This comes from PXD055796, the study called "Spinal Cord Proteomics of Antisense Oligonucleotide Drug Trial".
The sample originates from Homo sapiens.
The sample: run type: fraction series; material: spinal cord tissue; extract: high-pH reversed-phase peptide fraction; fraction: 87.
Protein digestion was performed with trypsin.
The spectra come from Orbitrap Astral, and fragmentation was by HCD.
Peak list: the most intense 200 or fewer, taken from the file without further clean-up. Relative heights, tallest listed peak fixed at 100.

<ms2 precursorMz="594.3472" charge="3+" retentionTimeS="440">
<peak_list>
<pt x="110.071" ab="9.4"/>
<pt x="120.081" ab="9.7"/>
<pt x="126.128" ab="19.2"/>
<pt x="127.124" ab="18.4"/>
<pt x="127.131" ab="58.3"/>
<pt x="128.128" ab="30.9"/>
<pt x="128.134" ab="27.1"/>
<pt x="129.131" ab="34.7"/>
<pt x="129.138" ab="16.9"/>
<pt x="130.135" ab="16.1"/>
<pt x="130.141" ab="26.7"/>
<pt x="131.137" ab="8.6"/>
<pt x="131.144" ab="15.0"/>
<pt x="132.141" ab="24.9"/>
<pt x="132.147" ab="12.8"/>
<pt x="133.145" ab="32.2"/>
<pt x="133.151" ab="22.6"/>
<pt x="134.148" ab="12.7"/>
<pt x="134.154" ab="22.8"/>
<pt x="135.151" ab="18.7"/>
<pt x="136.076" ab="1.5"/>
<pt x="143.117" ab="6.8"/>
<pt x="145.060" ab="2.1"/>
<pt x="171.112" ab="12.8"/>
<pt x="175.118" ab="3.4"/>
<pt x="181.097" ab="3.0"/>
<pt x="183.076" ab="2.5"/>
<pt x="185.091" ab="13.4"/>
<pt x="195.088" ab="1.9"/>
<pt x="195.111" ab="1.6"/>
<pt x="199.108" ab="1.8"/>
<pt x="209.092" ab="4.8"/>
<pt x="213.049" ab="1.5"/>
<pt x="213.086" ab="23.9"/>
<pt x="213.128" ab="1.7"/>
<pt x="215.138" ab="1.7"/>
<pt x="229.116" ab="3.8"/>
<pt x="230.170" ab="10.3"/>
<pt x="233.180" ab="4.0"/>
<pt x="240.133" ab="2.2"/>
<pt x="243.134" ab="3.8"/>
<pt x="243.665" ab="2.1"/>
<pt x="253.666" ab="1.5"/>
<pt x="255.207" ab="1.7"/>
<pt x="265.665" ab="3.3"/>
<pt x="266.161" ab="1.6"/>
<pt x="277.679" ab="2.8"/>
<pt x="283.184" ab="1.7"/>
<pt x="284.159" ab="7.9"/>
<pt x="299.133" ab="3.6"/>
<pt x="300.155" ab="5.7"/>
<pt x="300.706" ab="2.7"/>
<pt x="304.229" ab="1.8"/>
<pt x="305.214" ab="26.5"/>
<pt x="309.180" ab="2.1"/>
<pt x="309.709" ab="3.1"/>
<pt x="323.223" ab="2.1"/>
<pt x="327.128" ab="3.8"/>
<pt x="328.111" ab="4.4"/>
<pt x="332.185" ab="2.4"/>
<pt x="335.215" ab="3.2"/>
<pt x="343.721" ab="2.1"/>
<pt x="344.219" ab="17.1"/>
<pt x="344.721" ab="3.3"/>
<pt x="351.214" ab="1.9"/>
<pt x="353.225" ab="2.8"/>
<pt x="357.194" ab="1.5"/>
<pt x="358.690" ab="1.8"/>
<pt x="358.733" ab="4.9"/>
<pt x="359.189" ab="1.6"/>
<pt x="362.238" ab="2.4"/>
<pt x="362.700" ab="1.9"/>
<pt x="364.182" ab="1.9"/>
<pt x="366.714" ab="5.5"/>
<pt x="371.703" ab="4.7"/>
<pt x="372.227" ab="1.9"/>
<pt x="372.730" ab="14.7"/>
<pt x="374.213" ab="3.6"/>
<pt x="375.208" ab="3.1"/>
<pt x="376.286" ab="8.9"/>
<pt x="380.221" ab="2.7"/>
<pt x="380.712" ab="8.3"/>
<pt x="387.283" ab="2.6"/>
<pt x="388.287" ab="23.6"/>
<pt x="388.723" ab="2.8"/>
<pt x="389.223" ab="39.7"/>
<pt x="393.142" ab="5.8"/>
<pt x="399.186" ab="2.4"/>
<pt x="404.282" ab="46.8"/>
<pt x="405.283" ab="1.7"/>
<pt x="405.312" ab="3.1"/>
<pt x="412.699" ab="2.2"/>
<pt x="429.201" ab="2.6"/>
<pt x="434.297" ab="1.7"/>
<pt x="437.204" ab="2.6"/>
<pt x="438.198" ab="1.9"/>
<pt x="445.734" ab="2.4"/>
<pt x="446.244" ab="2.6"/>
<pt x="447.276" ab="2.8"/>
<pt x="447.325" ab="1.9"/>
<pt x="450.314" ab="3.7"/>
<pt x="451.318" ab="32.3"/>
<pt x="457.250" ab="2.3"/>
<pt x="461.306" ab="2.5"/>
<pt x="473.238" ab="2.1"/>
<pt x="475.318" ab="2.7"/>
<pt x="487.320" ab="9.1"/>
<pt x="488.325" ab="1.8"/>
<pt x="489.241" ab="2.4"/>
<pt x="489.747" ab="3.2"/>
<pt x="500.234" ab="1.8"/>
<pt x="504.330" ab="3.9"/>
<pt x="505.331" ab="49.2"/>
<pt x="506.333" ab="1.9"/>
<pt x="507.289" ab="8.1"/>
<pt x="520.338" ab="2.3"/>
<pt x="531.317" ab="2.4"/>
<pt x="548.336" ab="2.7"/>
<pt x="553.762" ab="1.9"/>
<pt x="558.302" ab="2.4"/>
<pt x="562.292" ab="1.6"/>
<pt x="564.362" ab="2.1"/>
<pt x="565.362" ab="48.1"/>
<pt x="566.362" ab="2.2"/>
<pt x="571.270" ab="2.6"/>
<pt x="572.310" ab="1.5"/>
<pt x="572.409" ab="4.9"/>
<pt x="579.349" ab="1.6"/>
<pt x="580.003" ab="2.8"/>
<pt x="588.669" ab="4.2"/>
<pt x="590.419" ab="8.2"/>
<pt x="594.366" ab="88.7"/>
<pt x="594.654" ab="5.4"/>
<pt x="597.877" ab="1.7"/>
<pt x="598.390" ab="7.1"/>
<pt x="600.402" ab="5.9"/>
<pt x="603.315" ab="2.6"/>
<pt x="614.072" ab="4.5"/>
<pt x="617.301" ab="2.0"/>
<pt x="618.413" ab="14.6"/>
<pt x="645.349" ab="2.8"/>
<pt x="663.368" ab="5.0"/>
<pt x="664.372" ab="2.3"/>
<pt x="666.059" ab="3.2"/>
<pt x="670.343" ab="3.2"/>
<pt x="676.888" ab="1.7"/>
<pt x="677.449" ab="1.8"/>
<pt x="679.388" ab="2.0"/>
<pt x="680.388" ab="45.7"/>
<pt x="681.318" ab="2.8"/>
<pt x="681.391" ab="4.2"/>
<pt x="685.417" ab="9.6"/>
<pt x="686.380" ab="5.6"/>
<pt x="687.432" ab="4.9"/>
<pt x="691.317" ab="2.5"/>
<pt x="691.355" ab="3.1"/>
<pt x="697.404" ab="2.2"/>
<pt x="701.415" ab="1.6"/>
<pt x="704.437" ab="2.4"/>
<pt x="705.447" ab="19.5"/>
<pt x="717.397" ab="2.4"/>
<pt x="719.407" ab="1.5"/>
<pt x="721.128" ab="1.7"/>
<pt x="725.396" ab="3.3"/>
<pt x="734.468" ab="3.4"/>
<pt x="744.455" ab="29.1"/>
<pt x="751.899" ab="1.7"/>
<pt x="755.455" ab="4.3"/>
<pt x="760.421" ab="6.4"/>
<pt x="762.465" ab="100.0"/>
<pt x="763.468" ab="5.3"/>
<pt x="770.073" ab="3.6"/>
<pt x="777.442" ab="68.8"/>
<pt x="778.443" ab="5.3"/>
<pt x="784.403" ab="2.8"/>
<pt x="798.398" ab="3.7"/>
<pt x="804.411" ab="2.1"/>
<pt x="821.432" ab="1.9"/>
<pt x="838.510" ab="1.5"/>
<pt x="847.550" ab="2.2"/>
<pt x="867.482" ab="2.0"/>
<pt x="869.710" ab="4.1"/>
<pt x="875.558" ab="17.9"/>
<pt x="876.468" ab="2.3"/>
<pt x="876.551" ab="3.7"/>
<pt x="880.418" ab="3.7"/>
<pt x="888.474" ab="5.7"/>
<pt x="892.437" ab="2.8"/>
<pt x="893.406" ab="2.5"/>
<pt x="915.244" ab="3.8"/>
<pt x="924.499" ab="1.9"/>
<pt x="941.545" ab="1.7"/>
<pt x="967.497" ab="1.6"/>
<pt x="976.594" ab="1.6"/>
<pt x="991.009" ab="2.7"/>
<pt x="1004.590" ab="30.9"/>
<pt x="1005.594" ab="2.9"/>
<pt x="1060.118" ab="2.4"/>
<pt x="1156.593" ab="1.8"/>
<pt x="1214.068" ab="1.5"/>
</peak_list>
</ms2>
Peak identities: 762.465 b5, 777.442 y4, 127.131 reporter ion, 505.331 b2, 565.362 y2, 404.282 b1, 680.388 y3, 389.223 y4^2, 129.131 reporter ion, 451.318 y1, 133.145 reporter ion, 128.128 reporter ion, 1004.590 b7, 744.455 b5-H2O, 128.134 reporter ion, 130.141 reporter ion, 305.214 tag ion, 132.141 reporter ion, 213.086 int(PD), 134.154 reporter ion, 133.151 reporter ion, 705.447 b4, 126.128 reporter ion, 135.151 reporter ion, 127.124 reporter ion, 875.558 b6, 129.138 reporter ion, 130.135 reporter ion, 131.144 reporter ion, 618.413 b3, 185.091 int(PD-CO), 132.147 reporter ion, 171.112 int(GL), 134.148 reporter ion, 487.320 b2-H2O, 376.286 a1, 131.137 reporter ion, 380.712 y4-NH3^2, 590.419 a3, 143.117 int(GL-CO), 760.421 y4-NH3, 600.402 b3-H2O, 300.155 int(GLE), 888.474 y5-H2O, 778.443 y4+i, 763.468 b5+i, 663.368 y3-NH3, 687.432 b4-H2O, 681.391 y3+i, 588.669 p-NH3^3, 243.134 int(LE), 327.128 int(PDN), 734.468 a5, 1005.594 b7+i, 380.221 y4-H2O^2, 548.336 y2-NH3, 332.185 y3-NH3^2, 664.372 y3-NH3+i, 847.550 a6, 566.362 y2+i, 145.060 int(SG), 506.333 b2+i, 488.325 b2-H2O+i, 677.449 a4, 434.297 y1-NH3, 283.184 y2^2, 215.138 int(TI), 405.283 b1+i, 359.189 int(TISG), 976.594 a7
Top candidate: (tmtpro)-VTISGLEPDNK(tmtpro)
Assignment confidence: firm
Monoisotopic mass: 1780.0228 Da | Precursor mass error: -1.7 ppm | Matched intensity: 69% | Bond coverage: 10 of 10 | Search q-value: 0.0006 | Protein: Tenascin-X (TNXB, P22105) | Location: 2356-2366 | Organism: Homo sapiens | Order not fixed by the main ion series: none